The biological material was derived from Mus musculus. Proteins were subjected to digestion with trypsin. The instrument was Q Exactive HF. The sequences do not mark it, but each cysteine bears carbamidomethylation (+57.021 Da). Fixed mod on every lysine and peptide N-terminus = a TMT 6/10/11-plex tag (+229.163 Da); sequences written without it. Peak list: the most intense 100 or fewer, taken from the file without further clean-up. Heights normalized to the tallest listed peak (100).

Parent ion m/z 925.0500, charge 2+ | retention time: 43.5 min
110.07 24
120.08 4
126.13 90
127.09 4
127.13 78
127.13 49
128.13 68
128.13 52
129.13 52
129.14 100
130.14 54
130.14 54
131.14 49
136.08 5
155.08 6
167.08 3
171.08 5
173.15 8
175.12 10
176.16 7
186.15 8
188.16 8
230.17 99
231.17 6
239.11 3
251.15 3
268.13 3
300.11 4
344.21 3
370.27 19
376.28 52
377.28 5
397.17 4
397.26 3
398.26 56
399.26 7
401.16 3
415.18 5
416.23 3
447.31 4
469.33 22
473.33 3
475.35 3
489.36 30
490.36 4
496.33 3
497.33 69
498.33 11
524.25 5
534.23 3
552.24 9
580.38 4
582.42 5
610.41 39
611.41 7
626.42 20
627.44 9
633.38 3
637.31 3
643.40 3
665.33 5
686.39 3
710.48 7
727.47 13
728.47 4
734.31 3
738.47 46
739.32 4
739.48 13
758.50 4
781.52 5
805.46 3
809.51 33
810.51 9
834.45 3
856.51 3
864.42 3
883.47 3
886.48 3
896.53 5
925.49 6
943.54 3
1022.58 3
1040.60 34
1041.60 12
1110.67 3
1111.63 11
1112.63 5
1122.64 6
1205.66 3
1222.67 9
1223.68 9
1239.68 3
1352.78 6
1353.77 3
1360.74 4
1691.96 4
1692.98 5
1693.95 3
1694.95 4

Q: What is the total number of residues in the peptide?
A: It contains 13 residues.

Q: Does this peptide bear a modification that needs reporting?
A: No, none to report.

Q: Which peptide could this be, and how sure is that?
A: PAVIQAPSETHIK
Posterior probability: 0.99

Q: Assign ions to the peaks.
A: 376.28 y1, 489.36 y2, 626.42 y3, 727.47 y4, 856.51 y5, 943.54 y6, 1040.60 y7, 1111.63 y8, 1239.68 y9, 1352.78 y10, 398.26 b2, 497.33 b3, 610.41 b4, 738.47 b5, 809.51 b6, 1122.64 b9, 1223.68 b10, 1360.74 b11, 1022.58 y7-H2O, 1222.67 y9-NH3, 1205.66 b10-H2O, 370.27 a2, 469.33 a3, 582.42 a4, 710.48 a5, 781.52 a6, 239.11 internal-TH, 251.15 internal-HI, 415.18 internal-PSET, 552.24 internal-PSETH, 665.33 internal-PSETHI, 110.07 imm H, 230.17 intact tag, 126.13 reporter, 127.13 reporter, 127.13 reporter, 128.13 reporter, 128.13 reporter, 129.13 reporter, 129.14 reporter, 130.14 reporter, 130.14 reporter, 131.14 reporter, 231.17 intact tag M+1, 377.28 y1 M+1, 399.26 b2 M+1, 490.36 y2 M+1, 498.33 b3 M+1, 611.41 b4 M+1, 728.47 y4 M+1, 739.48 b5 M+1, 810.51 b6 M+1, 1041.60 y7 M+1, 1112.63 y8 M+1, 1353.77 y10 M+1